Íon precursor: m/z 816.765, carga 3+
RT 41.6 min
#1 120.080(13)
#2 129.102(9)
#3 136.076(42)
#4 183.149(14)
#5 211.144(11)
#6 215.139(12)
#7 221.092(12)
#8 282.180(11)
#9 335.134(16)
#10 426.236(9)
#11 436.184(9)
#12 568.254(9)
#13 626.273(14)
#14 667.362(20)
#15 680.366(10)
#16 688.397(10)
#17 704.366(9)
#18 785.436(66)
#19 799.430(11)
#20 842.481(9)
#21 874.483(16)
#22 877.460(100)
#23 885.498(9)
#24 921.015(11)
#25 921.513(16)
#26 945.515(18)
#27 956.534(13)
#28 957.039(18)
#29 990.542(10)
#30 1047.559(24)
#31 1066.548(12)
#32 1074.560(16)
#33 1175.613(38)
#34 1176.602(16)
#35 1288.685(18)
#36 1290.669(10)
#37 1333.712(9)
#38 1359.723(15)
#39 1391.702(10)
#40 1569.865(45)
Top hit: YGNTTAASIPIALTEAWEQGKVK
Posterior probability: 99%
Modifications: none
Elemental formula: C110H174N28O35
Calculated mass: 2447.2696 Da
Matched intensity: 62%
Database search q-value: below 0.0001
Protein: Beta-ketoacyl-[acyl-carrier-protein] synthase III (fabH, F0R9Z7)
Neutral mass: 2447.273 Da
Order taken from the database: Y1-G2, S8-I9, P10-I11, E18-K23
Ions assigned:
| m/z | ion |
|---|---|
| 785.436 | y14^2+ |
| 1569.865 | y14 |
| 136.076 | imm Y |
| 1175.613 | y10 |
| 957.039 | y18^2+ iso1 |
| 945.515 | y8 |
| 1288.685 | y11 |
| 335.134 | b3 |
| 1074.560 | y9 |
| 874.483 | y7 |
| 921.513 | y17^2+ iso1 |
| 1359.723 | y12 |
| 183.149 | internal IP-CO |
| 956.534 | y18^2+ |
| 221.092 | b2 |
| 215.139 | internal LT |
| 282.180 | internal PIA |
| 211.144 | internal IP |
| 921.015 | y17^2+ |
| 680.366 | y12^2+ |
| 688.397 | y6 |
| 885.498 | y16^2+ |
| 436.184 | b4 |
| 129.102 | y1-H2O |

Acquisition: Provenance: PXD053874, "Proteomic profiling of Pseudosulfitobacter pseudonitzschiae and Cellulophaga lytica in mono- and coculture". Species in the dataset: Cellulophaga lytica and Pseudosulfitobacter pseudonitzschiae. The study examines how coculture on agar affects the proteomes of the marine bacteria Pseudosulfitobacter pseudonitzschiae SW and Cellulophaga lytica PlyA2, which interact through microbial hitchhiking. Monocultures of each strain and cocultures were grown on rich marine agar, with four biological replicate plates per condition, and analysed by label-free shotgun proteomics. Sample details: material: cells from agar colonies; medium: RMAR agar (1.2% agar). Digestion of the proteins employed trypsin. Measured on Orbitrap Exploris 480 (HCD).